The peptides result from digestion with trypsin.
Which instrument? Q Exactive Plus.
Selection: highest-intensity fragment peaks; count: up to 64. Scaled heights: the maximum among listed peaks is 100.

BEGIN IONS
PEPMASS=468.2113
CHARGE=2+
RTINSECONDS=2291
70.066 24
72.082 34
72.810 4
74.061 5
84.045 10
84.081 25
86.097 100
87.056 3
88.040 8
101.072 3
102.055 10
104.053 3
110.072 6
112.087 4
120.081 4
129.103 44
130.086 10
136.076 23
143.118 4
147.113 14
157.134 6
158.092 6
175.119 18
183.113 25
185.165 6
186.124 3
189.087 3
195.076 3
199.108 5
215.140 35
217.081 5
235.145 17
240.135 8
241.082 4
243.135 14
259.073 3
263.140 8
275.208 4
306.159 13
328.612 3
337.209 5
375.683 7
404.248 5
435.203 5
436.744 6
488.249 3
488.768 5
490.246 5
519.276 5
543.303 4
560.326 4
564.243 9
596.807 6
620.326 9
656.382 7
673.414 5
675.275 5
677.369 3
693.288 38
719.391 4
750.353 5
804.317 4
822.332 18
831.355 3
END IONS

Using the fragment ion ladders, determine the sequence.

The precursor, m/z 468.2113 with charge state 2+, has neutral mass 934.408 Da.

The y series is read from the C-terminus and starts from water plus a proton (19.018):
y1 175.119: +156.101 = R
y2 306.159: +131.040 = M
y3 435.203: +129.044 = E
y4 564.243: +129.040 = E
y5 693.288: +129.045 = E
y6 822.332: +129.044 = E
From the final y ion to the full peptide (MH+): 113.08 = L/I

The match is the peptide LEEEEMR. Its calculated mass is 934.407 Da. The mass differences alone cannot distinguish L from I.

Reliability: 0.99
Labelled peaks: 84.045 is imm E-H2O, 86.097 is imm L/I, 102.055 is imm E, 104.053 is imm M, 112.087 is imm R-NH3, 158.092 is y1-NH3, 175.119 is y1, 215.140 is a2, 243.135 is b2, 306.159 is y2, 435.203 is y3, 564.243 is y4, 675.275 is y5-H2O, 693.288 is y5, 804.317 is y6-H2O, 822.332 is y6